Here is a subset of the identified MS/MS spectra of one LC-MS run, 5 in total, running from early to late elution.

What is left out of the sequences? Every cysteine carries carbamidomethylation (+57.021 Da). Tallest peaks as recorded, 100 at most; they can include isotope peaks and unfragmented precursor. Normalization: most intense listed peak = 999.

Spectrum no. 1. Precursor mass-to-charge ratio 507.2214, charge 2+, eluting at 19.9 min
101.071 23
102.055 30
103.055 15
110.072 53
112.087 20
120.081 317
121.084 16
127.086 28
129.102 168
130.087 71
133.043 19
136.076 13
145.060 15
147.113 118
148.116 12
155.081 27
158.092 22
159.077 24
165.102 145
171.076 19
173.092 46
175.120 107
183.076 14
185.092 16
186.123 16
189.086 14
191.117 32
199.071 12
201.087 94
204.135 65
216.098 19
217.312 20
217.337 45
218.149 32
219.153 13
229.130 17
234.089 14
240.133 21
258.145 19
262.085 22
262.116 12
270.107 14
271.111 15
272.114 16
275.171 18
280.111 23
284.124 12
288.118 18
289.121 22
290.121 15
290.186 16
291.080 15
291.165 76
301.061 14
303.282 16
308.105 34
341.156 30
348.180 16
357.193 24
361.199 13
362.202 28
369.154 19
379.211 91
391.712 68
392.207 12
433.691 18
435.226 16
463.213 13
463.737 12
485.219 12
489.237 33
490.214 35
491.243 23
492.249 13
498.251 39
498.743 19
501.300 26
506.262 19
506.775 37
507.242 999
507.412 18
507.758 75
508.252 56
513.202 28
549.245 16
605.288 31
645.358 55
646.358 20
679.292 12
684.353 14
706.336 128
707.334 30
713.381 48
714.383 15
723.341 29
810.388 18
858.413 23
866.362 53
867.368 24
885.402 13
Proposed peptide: FCTNESQK
Confidence: 0.99
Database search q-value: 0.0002 | Source protein: Phospholysine phosphohistidine inorganic pyrophosphate phosphatase (LHPP, Q9H008) | Precursor neutral mass: 1012.428 Da
Peaks accounted for: 101.071 Q immonium, 102.055 E immonium, 120.081 F immonium, 121.084 F immonium isotope, 129.102 y1-H2O, 130.087 y1-NH3, 133.043 C(cam) immonium, 147.113 y1, 148.116 y1 isotope, 258.145 y2-NH3, 275.171 y2, 280.111 a2, 308.105 b2, 362.202 y3, 433.691 y7++, 491.243 y4, 492.249 y4 isotope, 605.288 y5, 706.336 y6, 707.334 y6 isotope, 866.362 y7, 867.368 y7 isotope

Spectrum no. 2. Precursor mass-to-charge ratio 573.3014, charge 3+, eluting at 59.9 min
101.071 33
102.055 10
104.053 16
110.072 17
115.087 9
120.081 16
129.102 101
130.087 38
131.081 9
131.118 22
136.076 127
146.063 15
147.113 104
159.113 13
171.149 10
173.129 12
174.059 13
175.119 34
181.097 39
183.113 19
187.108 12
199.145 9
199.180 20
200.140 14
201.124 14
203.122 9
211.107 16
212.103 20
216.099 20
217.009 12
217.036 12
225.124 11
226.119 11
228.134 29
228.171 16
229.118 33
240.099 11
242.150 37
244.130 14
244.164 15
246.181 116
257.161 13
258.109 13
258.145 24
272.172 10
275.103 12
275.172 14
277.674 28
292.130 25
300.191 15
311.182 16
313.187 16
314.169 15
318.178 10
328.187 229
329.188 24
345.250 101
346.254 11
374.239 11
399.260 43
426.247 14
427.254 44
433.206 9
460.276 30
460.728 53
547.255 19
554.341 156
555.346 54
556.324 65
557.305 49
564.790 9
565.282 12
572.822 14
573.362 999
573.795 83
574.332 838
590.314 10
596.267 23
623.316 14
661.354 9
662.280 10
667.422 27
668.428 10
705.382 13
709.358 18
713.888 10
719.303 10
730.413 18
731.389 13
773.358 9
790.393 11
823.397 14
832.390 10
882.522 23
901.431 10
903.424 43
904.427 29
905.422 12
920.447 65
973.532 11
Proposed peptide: YQQETSVSQLPGRPK
Confidence: 0.99
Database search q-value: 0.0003 | Source protein: Protein TANC2 (TANC2, Q9HCD6) | Precursor neutral mass: 1716.882 Da
Peaks accounted for: 101.071 Q immonium, 102.055 E immonium, 129.102 y1-H2O, 130.087 y1-NH3, 136.076 Y immonium, 147.113 y1, 244.164 y2, 275.103 b2-NH3, 277.674 y5++, 292.130 b2, 311.182 int(PGR), 554.341 y5, 555.346 y5 isotope, 667.422 y6, 668.428 y6 isotope, 705.382 y13-NH3++, 713.888 y13++, 719.303 b6-H2O, 882.522 y8
Probable second peptide in the scan: LQAAVDGPMDK (2+), giving 242.150 b2, 313.187 b3, 547.255 y5, 662.280 y6, 832.390 y8, 903.424 y9

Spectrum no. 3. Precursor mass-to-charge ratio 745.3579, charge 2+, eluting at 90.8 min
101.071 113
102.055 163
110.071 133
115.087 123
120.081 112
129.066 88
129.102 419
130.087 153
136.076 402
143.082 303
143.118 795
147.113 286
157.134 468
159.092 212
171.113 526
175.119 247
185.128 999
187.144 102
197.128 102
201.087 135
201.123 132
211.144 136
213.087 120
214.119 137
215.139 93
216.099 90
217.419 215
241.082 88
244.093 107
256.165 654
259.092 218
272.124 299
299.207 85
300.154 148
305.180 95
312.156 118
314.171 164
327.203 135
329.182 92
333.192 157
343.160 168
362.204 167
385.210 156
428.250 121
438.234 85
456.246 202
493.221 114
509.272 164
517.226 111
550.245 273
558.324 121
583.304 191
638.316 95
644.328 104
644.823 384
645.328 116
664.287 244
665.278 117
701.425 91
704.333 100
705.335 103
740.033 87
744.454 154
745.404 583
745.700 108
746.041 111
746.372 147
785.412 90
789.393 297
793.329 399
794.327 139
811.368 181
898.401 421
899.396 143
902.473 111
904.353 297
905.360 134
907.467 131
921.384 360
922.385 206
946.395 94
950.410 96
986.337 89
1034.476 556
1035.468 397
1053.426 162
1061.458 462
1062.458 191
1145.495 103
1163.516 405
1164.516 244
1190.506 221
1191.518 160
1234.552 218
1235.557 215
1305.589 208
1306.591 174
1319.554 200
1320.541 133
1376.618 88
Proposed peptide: LAAAELQENGCWK
Confidence: 0.99
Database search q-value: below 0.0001 | Source protein: Glucose 1,6-bisphosphate synthase (PGM2L1, Q6PCE3) | Precursor neutral mass: 1488.701 Da
Peaks accounted for: 101.071 Q immonium, 102.055 E immonium, 129.102 y1-H2O, 130.087 y1-NH3, 147.113 y1, 157.134 a2, 159.092 W immonium, 185.128 b2, 214.119 int(AAA), 256.165 b3, 272.124 int(AAE), 299.207 a4, 314.171 int(AEL), 327.203 b4, 333.192 y2, 343.160 int(AAAE), 385.210 int(AAEL), 428.250 a5, 438.234 b5-H2O, 456.246 b5, 493.221 y3, 550.245 y4, 664.287 y5, 793.329 y6, 794.327 y6 isotope, 904.353 y7-NH3, 905.360 y7-NH3 isotope, 921.384 y7, 922.385 y7 isotope, 1034.476 y8, 1145.495 y9-H2O, 1163.516 y9, 1164.516 y9 isotope, 1234.552 y10, 1235.557 y10 isotope, 1305.589 y11, 1306.591 y11 isotope, 1376.618 y12

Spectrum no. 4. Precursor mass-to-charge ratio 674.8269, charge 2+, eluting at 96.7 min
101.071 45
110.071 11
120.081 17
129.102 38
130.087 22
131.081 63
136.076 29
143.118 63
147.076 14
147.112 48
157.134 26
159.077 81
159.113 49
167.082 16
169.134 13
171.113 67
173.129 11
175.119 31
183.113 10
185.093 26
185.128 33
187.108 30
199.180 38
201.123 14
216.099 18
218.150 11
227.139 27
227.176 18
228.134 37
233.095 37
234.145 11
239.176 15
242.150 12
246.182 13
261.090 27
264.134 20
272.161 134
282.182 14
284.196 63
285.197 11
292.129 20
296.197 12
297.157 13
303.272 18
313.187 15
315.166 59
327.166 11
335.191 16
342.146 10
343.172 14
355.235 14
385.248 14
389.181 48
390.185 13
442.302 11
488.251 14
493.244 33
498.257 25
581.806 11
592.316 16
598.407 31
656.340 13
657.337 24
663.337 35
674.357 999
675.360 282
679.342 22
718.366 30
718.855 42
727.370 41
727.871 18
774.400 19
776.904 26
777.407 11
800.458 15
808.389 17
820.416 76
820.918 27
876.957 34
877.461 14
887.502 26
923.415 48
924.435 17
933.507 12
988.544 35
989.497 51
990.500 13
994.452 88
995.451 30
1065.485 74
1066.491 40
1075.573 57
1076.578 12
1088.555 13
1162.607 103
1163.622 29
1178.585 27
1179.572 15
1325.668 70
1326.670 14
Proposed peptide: EMVSQYLYTSK
Confidence: 0.90
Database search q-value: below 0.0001 | Source protein: Protein diaphanous homolog 1 (DIAPH1, O60610) | Precursor neutral mass: 1347.639 Da
Peaks accounted for: 101.071 Q immonium, 129.102 y1-H2O, 130.087 y1-NH3, 136.076 Y immonium, 147.112 y1, 233.095 a2, 234.145 y2, 261.090 b2, 335.191 y3, 342.146 b3-H2O, 498.257 y4, 774.400 y6, 989.497 y8, 990.500 y8 isotope, 1088.555 y9
Probable second peptide in the scan: GILAADESVGSMAK (2+), giving 171.113 b2, 218.150 y2, 284.196 b3, 355.235 b4, 493.244 y5, 679.342 y7, 808.389 y8, 923.415 y9, 994.452 y10, 1065.485 y11

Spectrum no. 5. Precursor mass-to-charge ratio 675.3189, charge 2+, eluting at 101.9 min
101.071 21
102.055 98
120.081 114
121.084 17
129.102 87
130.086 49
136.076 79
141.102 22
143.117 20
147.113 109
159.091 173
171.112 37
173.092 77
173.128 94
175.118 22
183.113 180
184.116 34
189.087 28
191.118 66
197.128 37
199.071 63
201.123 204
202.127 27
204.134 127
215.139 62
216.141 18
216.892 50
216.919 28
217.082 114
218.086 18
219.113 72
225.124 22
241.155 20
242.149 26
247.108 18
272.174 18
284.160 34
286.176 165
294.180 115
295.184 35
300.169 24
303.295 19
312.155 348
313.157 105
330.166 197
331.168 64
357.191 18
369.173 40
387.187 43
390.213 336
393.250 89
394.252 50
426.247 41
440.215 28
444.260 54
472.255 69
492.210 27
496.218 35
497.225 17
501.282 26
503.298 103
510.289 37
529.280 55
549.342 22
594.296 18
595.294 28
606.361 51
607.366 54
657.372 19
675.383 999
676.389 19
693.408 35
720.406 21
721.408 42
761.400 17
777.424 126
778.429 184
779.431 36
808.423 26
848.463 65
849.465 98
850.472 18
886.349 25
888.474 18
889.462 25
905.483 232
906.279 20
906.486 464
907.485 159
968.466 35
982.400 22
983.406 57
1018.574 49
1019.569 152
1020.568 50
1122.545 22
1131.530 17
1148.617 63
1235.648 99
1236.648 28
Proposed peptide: AFYCDGPLPGPR
Confidence: 0.90
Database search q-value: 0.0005 | Source protein: Apical junction component 1 homolog (AJM1, C9J069) | Precursor neutral mass: 1348.623 Da
Peaks accounted for: 120.081 F immonium, 121.084 F immonium isotope, 136.076 Y immonium, 175.118 y1, 191.118 a2, 219.113 b2, 272.174 y2, 426.247 y4, 693.408 y7, 808.423 y8, 968.466 y9, 1131.530 y10
Probable second peptide in the scan: ISELGAGNGGVVFK (2+), giving 147.113 y1, 201.123 b2, 294.180 y2, 330.166 b3, 393.250 y3, 549.342 y5, 606.361 y6, 720.406 y7, 777.424 y8, 848.463 y9, 905.483 y10, 1018.574 y11

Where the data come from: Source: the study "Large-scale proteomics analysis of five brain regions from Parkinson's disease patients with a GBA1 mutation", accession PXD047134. Taxonomy: Homo sapiens. Non-targeted proteomics of post-mortem brain tissue from Parkinson's disease patients with a GBA1 mutation, idiopathic Parkinson's disease patients and matched controls. The study asks how protein levels and pathways differ between these groups across five brain regions. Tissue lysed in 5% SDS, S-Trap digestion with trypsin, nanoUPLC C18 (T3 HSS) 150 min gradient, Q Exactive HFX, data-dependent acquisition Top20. The sample: material: brain tissue; clinical group: idiopathic Parkinson's disease. Digested with trypsin. Fragmented by HCD.